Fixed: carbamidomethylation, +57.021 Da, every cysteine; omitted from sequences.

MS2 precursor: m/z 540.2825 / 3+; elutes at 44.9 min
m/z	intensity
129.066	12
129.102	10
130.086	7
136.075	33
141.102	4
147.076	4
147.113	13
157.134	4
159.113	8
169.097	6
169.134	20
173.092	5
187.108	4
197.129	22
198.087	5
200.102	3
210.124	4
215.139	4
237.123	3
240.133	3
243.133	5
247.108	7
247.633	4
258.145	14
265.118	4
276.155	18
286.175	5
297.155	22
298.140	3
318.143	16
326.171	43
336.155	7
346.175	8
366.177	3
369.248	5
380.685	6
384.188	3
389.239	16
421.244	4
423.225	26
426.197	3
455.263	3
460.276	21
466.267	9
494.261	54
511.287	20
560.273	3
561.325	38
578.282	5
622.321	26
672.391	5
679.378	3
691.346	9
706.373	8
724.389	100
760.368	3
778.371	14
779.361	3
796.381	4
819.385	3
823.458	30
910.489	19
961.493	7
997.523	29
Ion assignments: 147.113 y1 +K; 276.155 y2 +E; 389.239 y3 +L; 460.276 y4 +A; 561.325 y5 +T; 724.389 y6 +Y; 823.458 y7 +V; 910.489 y8 +S; 997.523 y9 +S; 197.129 b2 +PV; 326.171 b3 +E; 423.225 b4 +P; 494.261 b5 +A; 622.321 b6 +Q; 796.381 b8 +SS; 129.102 y1-H2O; 130.086 y1-NH3; 258.145 y2-H2O; 706.373 y6-H2O; 691.346 b7-H2O; 778.371 b8-H2O; 779.361 b8-NH3; 169.134 a2; 466.267 a5; 141.102 int(PA-CO); 159.113 int(SV-CO); 169.097 int(PA); 173.092 int(TA); 187.108 int(SV); 200.102 int(AQ); 215.139 int(LE-CO); 237.123 int(YT-CO); 243.133 int(LE); 247.108 int(YT-H2O); 265.118 int(YT); 286.175 int(TAL); 297.155 int(PAQ); 298.140 int(EPA); 318.143 int(YTA-H2O); 336.155 int(YTA); 384.188 int(PAQS); 426.197 int(EPAQ); 136.075 immonium Y
Likeliest peptide: PVEPAQSSVYTALEK
Estimated confidence: very strong, 99%
Molecular formula: C72H115N17O25; Calculated monoisotopic mass: 1617.8250 Da; Error: +0.4 ppm; Backbone bonds with an ion: 13 of 14; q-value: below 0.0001; Organism: Sordaria macrospora; Neutral mass: 1617.826 Da; Order taken from the database: P1-V2

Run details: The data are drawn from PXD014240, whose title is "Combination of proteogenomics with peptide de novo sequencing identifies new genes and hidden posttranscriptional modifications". Organism: Sordaria macrospora. Recorded for this sample: strain: R19027 (wild type); genotype: wild type; genome: PRJNA391581; material: mycelium; time: 7 days; medium: BMM liquid medium; method: trypsin digestion, pH 8. Digested with trypsin.